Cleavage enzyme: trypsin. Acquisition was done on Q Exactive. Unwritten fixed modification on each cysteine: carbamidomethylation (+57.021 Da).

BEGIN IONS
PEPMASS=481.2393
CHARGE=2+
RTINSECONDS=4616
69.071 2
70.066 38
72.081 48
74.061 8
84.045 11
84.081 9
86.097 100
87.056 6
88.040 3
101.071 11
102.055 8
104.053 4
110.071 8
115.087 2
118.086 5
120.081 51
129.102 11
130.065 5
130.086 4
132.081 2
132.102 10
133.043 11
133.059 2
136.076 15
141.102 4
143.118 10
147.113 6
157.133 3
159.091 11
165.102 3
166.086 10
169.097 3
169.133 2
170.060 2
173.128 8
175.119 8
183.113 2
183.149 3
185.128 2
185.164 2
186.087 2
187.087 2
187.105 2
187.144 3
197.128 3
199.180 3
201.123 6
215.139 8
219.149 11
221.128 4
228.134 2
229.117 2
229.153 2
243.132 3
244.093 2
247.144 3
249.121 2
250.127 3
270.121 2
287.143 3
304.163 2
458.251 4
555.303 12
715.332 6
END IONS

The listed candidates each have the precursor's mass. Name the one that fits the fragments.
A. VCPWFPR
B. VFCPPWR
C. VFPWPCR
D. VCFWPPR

B.

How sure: 0.85
Ions assigned:
imm(P) 70.066
imm(V) 72.081
imm(F) 120.081
imm(C(cam)) 133.043
imm(W) 159.091
y1 175.119
a2 219.149
b2 247.144
y3 458.251
y4 555.303
y5 715.332